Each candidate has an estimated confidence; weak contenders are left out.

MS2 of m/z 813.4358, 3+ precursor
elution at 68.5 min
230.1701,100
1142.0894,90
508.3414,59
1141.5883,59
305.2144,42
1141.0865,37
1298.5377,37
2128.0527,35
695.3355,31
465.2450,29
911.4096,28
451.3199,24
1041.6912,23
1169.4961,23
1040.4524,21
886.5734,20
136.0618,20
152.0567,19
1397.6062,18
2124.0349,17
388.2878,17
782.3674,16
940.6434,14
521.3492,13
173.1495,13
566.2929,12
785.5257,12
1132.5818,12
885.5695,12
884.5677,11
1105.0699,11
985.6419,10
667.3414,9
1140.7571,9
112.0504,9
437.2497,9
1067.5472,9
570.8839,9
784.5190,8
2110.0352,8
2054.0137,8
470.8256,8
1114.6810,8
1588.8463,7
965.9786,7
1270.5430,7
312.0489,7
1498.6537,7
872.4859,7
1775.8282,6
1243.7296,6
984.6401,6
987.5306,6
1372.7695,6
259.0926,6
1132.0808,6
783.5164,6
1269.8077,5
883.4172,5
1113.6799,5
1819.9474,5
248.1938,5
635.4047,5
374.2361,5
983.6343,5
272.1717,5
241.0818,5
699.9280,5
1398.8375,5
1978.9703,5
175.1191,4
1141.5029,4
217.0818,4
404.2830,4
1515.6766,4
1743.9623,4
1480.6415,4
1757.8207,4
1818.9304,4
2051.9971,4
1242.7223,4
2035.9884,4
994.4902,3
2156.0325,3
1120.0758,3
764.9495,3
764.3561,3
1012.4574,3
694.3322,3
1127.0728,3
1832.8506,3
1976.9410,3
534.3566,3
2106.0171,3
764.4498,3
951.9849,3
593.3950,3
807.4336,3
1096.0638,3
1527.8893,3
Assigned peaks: 451.3199 y1, 508.3414 y2, 940.6434 y3, 470.8256 y3++, 1041.6912 y4, 521.3492 y4++, 1140.7571 y5, 570.8839 y5++, 1269.8077 y6, 635.4047 y6++, 1398.8375 y7, 699.9280 y7++, 1527.8893 y8, 764.4498 y8++, 1743.9623 y10, 872.4859 y10++, 987.5306 y12++, 465.2450 b1, 566.2929 b2, 695.3355 b3, 782.3674 b4, 911.4096 b5, 1040.4524 b6, 1169.4961 b7, 1298.5377 b8, 1397.6062 b9, 1498.6537 b10, 965.9786 b11++, 994.4902 b12++, 764.3561 b4-H2O, 1480.6415 b10-H2O, 437.2497 a1, 667.3414 a3, 883.4172 a5, 1012.4574 a6, 1141.5029 a7, 1270.5430 a8, 807.4336 precursor-H2O+++, 305.2144 intact tag, 764.9495 y8++ isotope
Plausible peptides: {"[TMTpro]-C[Carbamidomethyl]TESEEEEVTK[TMTpro]GK[TMTpro]": "99%"}
Error: +1.1 ppm
Share of listed intensity explained: 43%
Bonds covered: 12 of 12
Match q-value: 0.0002
Source protein: Ubiquitin carboxyl-terminal hydrolase 14 (USP14, P54578)
Protein positions: 257-269
Taxon: Homo sapiens
Observed mass: 2437.286 Da

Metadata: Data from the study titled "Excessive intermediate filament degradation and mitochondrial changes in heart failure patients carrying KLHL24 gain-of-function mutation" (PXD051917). The sample material stems from Homo sapiens. The protein sample was treated with trypsin for digestion. The instrument in this experiment was Orbitrap Exploris 480; ions were fragmented by HCD.